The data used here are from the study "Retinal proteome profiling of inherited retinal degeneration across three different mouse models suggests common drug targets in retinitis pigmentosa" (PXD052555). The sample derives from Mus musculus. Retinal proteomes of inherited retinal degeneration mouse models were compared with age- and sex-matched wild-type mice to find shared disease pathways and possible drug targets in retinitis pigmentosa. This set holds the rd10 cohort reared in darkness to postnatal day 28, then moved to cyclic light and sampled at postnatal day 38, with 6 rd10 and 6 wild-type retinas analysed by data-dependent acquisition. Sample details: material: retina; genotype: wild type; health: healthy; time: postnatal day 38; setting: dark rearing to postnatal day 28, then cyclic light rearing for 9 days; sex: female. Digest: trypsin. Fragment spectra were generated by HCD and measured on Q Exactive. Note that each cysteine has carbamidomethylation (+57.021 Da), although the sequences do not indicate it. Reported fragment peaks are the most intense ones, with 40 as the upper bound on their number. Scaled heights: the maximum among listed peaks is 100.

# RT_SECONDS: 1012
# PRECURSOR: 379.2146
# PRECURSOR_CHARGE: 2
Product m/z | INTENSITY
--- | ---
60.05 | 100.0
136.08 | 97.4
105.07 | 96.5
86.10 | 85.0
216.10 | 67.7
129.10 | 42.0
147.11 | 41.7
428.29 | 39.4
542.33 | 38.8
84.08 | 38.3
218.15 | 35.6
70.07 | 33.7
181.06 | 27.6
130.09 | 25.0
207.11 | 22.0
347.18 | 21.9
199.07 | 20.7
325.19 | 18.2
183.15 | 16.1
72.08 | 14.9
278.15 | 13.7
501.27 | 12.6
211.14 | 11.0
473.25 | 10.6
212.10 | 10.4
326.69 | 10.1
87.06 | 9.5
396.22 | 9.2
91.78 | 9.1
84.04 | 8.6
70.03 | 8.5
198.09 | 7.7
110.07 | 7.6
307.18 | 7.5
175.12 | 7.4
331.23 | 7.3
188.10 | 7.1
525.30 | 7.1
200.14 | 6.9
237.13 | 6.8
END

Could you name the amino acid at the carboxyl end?
K, lysine.

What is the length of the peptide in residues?
It contains 7 residues.

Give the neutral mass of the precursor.
In daltons, 756.415, from (m/z − 1.00728) × 2.

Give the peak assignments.
147.11 → y1+ +K
218.15 → y2+ +A
331.23 → y3+ +L
428.29 → y4+ +P
542.33 → y5+ +N
216.10 → b2+ +SQ
129.10 → y1-H2O+
130.09 → y1-NH3+
200.14 → y2-H2O+
525.30 → y5-NH3+
198.09 → b2-H2O+
199.07 → b2-NH3+
60.05 → a1+
188.10 → a2+
183.15 → internal-PL-CO
211.14 → internal-PL
212.10 → internal-NP
325.19 → internal-NPL
396.22 → internal-NPLA
70.07 → immonium P
84.04 → immonium Q-NH3
84.08 → immonium K-NH3
86.10 → immonium L/I
87.06 → immonium N

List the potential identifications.
SQNPLAK (prob. 0.99)

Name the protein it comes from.
Rod cGMP-specific 3',5'-cyclic phosphodiesterase subunit alpha (Pde6a, P27664), residues 614 to 620; the same sequence is also encoded elsewhere (other genes: 1).